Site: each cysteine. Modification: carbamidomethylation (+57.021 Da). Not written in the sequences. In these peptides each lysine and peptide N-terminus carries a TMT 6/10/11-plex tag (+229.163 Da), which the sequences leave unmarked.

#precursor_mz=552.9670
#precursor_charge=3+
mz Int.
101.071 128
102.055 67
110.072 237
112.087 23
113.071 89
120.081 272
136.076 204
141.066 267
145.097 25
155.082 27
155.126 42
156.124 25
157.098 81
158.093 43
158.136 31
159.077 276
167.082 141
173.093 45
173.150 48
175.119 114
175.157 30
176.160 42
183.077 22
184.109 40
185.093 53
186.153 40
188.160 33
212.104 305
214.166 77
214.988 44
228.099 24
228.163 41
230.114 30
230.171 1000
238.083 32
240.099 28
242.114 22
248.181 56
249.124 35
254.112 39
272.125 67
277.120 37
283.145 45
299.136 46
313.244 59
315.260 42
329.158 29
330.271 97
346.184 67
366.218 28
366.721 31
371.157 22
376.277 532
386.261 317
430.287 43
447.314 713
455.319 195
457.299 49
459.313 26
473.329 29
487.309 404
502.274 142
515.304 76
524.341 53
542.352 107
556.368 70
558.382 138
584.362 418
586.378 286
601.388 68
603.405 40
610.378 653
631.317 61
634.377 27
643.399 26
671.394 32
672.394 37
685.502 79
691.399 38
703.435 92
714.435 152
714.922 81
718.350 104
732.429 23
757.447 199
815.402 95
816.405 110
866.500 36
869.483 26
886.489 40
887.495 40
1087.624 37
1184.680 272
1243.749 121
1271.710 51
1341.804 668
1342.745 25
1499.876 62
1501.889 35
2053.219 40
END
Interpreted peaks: 175.12 -> y1, 346.18 -> y4, 502.27 -> y6, 631.32 -> y7, 718.35 -> y8, 815.40 -> y9, 430.29 -> b2, 487.31 -> b3, 586.38 -> b4, 714.44 -> b5, 158.09 -> y1-NH3, 329.16 -> y4-NH3, 315.26 -> a1, 459.31 -> a3, 558.38 -> a4, 101.07 -> imm Q, 102.06 -> imm E, 112.09 -> imm R-NH3, 230.17 -> whole tag
Sequence: LSGVQQPSEGVGGGR (probable)
PTMs: only the fixed ones; Formula: C66[13C]4H118N21[15N]O24; Mass error: -0.1 ppm; Explained intensity: 25%; Bonds covered: 10 of 14; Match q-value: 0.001; Species: Homo sapiens; Observed mass: 1655.879 Da; Stretches of unproven order: L1-S2, G10-V11

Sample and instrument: Species: Homo sapiens. Sample conditions: strain: iPSC line with NKX2-1 GFP and SFTPC tdTomato reporters; material: iPSC-derived alveolar epithelial type 2 cells; genotype: doxycycline-inducible KRAS G12D in AAVS1; extract: whole proteome; tmt mix: doxycycline vs vehicle. The digest was prepared with trypsin. Instrument used: Q Exactive HF-X. The peak lists were processed by MaxQuant, which moves fragments of known charge to their 1+ m/z.